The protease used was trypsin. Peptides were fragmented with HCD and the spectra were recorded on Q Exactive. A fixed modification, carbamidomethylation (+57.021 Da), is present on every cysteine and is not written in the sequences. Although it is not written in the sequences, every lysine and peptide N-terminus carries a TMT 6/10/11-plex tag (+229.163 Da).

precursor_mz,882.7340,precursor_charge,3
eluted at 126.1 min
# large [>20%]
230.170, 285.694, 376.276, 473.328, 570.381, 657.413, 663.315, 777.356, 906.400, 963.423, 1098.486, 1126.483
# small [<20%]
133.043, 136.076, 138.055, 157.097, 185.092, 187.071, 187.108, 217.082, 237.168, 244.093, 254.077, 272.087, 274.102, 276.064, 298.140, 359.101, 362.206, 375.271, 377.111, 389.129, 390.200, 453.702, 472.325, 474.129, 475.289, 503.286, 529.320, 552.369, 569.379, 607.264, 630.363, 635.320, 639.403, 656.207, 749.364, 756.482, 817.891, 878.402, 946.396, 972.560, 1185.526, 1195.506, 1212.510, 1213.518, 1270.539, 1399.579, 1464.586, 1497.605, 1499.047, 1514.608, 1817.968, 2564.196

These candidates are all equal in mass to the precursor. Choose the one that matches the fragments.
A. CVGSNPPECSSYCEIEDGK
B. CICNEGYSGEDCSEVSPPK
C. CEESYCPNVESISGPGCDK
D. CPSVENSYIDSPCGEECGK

B - CICNEGYSGEDCSEVSPPK.

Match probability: 0.99
Assigned peaks: 133.04 (Imm-C(cam)) | 136.08 (Imm-Y) | 157.10 (internal SP-CO) | 185.09 (internal SP) | 187.07 (internal EG) | 187.11 (internal VS) | 217.08 (internal SE) | 230.17 (cleaved tag) | 237.17 (y(2)++) | 244.09 (internal NE) | 274.10 (internal SGE) | 276.06 (internal DC) | 285.69 (y(3)++) | 359.10 (internal CSE-H2O) | 362.21 (a(1)+) | 376.28 (y(1)+) | 377.11 (internal CSE) | 389.13 (internal SGED) | 390.20 (b(1)+) | 473.33 (y(2)+) | 475.29 (a(2)+) | 503.29 (b(2)+) | 552.37 (y(3)-H2O+) | 570.38 (y(3)+) | 635.32 (a(3)+) | 639.40 (y(4)-H2O+) | 657.41 (y(4)+) | 663.32 (b(3)+) | 749.36 (a(4)+) | 756.48 (y(5)+) | 777.36 (b(4)+) | 878.40 (a(5)+) | 906.40 (b(5)+) | 946.40 (b(6)-NH3+) | 963.42 (b(6)+) | 972.56 (y(7)+) | 1098.49 (a(7)+) | 1126.48 (b(7)+) | 1185.53 (a(8)+) | 1195.51 (b(8)-H2O+) | 1213.52 (b(8)+) | 1270.54 (b(9)+) | 1399.58 (b(10)+) | 1514.61 (b(11)+)